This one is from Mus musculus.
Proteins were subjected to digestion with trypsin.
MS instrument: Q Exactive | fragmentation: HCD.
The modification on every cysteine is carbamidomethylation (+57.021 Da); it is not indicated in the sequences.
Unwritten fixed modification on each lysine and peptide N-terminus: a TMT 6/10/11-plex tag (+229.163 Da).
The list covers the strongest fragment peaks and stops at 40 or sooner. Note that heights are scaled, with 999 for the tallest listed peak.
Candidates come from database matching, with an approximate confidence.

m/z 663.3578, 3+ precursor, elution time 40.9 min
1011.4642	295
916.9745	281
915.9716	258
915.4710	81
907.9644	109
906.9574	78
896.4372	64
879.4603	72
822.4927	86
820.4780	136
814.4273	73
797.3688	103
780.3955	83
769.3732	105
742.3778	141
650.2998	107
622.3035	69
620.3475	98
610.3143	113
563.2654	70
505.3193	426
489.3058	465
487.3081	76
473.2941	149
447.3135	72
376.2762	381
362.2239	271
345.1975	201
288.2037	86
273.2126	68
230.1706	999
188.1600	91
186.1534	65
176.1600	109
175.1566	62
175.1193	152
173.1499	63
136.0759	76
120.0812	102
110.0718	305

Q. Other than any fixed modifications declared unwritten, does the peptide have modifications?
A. Modified: yes (dioxidation on W2).

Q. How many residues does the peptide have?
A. Length: 10 residues.

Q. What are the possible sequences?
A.
  DW(+31.99)SFVDKDEK | very likely

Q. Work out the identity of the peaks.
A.
120.0812,immonium F
230.1706,cleaved tag
345.1975,b1
376.2762,y1
487.3081,y2-H2O
489.3058,y4^2
505.3193,y2
563.2654,b2
620.3475,y3
622.3035,a3
650.2998,b3
742.3778,b8^2
769.3732,a4
797.3688,b4
896.4372,b5
1011.4642,b6

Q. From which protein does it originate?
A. Calpain-3 (Capn3, Q64691), residues 375 to 384.

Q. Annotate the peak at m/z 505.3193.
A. Assignment for m/z 505.3193: y2, i.e. the last 2 residues (EK), charge 1+.